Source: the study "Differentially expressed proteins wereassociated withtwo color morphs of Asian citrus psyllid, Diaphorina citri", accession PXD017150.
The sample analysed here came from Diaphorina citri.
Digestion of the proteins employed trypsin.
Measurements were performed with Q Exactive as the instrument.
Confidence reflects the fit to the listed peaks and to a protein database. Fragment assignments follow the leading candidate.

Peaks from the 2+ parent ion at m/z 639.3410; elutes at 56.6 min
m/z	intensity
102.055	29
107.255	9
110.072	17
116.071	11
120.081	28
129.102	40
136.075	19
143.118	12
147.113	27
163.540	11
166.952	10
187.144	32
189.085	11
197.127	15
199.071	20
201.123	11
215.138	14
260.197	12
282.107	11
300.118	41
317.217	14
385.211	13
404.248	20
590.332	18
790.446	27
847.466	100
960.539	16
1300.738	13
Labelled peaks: y1 = 147.113 | y2 = 260.197 | y3 = 317.217 | y4 = 404.248 | y5 = 590.332 | y7 = 790.446 | y8 = 847.466 | y9 = 960.539 | y1-H2O = 129.102 | b2-H2O = 199.071 | b3-H2O = 300.118 | a1 = 102.055 | a2 = 189.085 | internal TL-CO = 187.144 | internal TL-H2O = 197.127 | internal SL = 201.123 | internal TL = 215.138
Assignment: ESTLGSLWSGIK
Confidence in the match: 99%
Mass error: +0.9 ppm
Explained intensity: 74%
Backbone bonds with an ion: 8 of 11
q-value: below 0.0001
Precursor neutral mass: 1276.667 Da
Order not shown by the fragments: E1-T3, S6-L7